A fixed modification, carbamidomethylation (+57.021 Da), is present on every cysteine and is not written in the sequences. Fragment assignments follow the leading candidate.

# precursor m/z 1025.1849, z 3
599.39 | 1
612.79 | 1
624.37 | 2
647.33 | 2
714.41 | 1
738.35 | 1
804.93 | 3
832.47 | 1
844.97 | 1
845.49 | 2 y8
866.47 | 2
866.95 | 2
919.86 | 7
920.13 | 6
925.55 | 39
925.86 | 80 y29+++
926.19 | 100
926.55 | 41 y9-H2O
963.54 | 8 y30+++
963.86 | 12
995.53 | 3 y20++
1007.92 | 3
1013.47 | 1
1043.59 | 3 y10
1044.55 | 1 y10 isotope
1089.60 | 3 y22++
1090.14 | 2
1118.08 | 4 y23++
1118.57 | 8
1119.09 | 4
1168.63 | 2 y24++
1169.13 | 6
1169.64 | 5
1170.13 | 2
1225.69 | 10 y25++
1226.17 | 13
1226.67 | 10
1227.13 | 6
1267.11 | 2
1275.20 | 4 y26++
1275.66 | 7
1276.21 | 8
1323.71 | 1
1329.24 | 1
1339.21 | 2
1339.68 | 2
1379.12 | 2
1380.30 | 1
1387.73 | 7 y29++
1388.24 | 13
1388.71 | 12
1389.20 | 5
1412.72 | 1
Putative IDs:
  GEIPGAVNTGMGDVSPAVAHGIVVMDAVANPK, highly likely
Elemental formula: C132H217N37O43S2 | Error: -1.4 ppm | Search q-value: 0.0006 | Organism: Acidithiobacillus caldus | Stretches of unproven order: G1-E2, P4-A6, M11-G12, D13-I22, M25-K32

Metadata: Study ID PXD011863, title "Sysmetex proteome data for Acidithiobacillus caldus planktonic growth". Sampled organism(s): Acidithiobacillus caldus. Experimental condition: material: planktonic cells. Peptides were produced with trypsin as the protease. The measurements were made on LTQ Orbitrap Elite. Expect fragment mass errors of up to 0.5 m/z.